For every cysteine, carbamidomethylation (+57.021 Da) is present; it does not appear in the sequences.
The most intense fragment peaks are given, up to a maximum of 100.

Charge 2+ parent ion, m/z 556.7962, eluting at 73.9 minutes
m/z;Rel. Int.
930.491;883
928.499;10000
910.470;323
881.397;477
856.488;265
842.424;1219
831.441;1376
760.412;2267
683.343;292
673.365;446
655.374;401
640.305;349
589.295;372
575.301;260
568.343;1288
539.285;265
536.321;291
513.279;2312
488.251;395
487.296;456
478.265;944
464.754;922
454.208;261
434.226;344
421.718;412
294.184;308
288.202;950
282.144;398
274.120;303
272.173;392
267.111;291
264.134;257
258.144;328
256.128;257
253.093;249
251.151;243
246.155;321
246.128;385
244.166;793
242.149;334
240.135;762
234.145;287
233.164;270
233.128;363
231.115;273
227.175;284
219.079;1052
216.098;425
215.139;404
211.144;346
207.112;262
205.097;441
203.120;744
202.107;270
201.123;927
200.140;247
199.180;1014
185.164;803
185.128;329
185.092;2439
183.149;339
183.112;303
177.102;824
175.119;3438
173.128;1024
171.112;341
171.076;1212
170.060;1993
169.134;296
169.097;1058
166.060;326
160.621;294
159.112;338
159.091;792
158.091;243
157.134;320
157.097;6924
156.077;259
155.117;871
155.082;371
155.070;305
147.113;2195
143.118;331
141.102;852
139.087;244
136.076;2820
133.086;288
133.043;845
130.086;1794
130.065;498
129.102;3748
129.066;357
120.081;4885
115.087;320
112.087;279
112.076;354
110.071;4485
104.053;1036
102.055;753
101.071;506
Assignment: SPPASWAQLR
Assignment confidence: 99%
Next best: n/a
Explained intensity: 37%
Measured neutral mass: 1111.578 Da
Order not fixed by the main ion series: A7-Q8
Matched peaks:
y1 175.12
y2 288.20
y4 487.30
y5 673.37
y6 760.41
y7 831.44
y8 928.50
y8^2 464.75
y9^2 513.28
b2 185.09
b3 282.14
y1-NH3 158.09
b3-H2O 264.13
a2 157.10
internal PAS 256.13
imm(Q) 101.07
imm(R-NH3) 112.09
imm(W) 159.09

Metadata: Biological source: Homo sapiens. Sample conditions: material: ejaculated spermatozoa. Digestion protease: trypsin. Fragment ions were generated by HCD.